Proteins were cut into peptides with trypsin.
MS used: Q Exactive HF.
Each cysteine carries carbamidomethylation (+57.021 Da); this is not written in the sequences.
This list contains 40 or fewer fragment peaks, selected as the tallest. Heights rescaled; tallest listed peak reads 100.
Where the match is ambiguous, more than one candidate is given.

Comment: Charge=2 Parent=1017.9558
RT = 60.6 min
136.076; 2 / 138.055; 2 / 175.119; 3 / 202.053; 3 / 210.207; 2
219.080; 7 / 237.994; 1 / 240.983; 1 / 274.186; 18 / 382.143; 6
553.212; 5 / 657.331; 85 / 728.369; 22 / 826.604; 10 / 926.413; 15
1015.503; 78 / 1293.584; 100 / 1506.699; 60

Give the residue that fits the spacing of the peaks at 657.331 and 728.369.
The peaks are 71.038 apart, matching alanine (A) with residue mass 71.037.

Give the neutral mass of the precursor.
2033.897 Da, calculated as (m/z − 1.00728) × 2.

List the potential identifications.
AM[+15.9949]YFGGVYDTWAPGGGDVR
Estimated probability: 0.99

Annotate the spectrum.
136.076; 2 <Y immonium> / 138.055; 2 <?> / 175.119; 3 <y1> / 202.053; 3 <?> / 210.207; 2 <?>
219.080; 7 <b2> / 237.994; 1 <?> / 240.983; 1 <?> / 274.186; 18 <y2> / 382.143; 6 <b3>
553.212; 5 <?> / 657.331; 85 <y7> / 728.369; 22 <y8> / 826.604; 10 <?> / 926.413; 15 <?>
1015.503; 78 <y10> / 1293.584; 100 <y12> / 1506.699; 60 <y15>

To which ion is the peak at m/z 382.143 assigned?
Identity of m/z 382.143: b3 - the first 3 residues (AMY), charge 1+.

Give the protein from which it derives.
Photosystem II CP43 reaction center protein (psbC, P10898), residues 167 to 185.

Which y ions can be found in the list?
y1, y2, y7, y8, y10, y12 and y15.

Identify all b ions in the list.
b2 and b3.